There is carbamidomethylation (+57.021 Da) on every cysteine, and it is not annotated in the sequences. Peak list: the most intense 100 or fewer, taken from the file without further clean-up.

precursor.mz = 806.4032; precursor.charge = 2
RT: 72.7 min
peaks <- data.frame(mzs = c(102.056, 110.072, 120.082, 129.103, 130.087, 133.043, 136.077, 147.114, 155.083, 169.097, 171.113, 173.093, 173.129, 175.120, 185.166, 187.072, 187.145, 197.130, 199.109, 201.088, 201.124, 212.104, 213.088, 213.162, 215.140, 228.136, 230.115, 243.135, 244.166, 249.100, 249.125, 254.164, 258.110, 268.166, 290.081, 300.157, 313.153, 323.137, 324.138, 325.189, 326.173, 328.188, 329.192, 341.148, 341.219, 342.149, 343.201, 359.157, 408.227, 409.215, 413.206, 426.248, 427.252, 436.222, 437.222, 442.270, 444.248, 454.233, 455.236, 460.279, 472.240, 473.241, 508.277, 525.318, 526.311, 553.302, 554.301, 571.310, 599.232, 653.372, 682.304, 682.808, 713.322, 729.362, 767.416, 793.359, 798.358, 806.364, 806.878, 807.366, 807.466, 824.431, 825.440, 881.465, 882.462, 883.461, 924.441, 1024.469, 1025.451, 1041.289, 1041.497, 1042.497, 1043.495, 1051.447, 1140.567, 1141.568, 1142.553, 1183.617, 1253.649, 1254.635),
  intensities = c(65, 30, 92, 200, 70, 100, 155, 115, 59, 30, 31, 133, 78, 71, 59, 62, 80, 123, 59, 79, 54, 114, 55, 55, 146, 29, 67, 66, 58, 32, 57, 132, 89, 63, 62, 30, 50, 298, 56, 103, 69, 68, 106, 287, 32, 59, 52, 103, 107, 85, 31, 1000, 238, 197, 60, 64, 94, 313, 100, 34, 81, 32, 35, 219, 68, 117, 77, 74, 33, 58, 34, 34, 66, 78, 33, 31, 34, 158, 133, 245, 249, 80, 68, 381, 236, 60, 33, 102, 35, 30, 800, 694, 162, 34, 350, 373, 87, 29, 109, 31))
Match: EGATLVCGGNQVPRPG
Assignment confidence: very high, 99%
Modifications: only the fixed ones
Share of listed intensity explained: 66%
Bond coverage: 13 of 15
Observed mass: 1610.792 Da
Fragment ions: 102.056 a_1; 133.043 immonium C(cam); 155.083 y_2-H2O; 173.093 y_2; 185.166 LV-CO internal; 187.072 b_2; 187.145 TL-CO internal; 197.130 VP internal; 213.162 LV internal; 215.140 TL internal; 228.136 QV internal; 230.115 a_3; 254.164 PR internal; 258.110 b_3; 325.189 QVP internal; 329.192 y_3; 341.148 b_4-H2O; 342.149 b_4-H2O 13C; 343.201 GATL internal; 359.157 b_4; 409.215 y_4-NH3; 426.248 y_4; 427.252 y_4 13C; 444.248 a_5; 454.233 b_5-H2O; 455.236 b_5-H2O 13C; 472.240 b_5; 473.241 b_5 13C; 525.318 y_5; 553.302 b_6-H2O; 554.301 b_6-H2O 13C; 571.310 b_6; 653.372 y_6; 713.322 b_7-H2O; 767.416 y_7; 824.431 y_8; 825.440 y_8 13C; 881.465 y_9; 882.462 y_9 13C; 883.461 y_9 13C2; 1024.469 y_10-NH3; 1041.497 y_10; 1042.497 y_10 13C; 1043.495 y_10 13C2; 1140.567 y_11; 1141.568 y_11 13C; 1253.649 y_12

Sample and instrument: Species: Homo sapiens. Spectra were acquired by HCD fragmentation.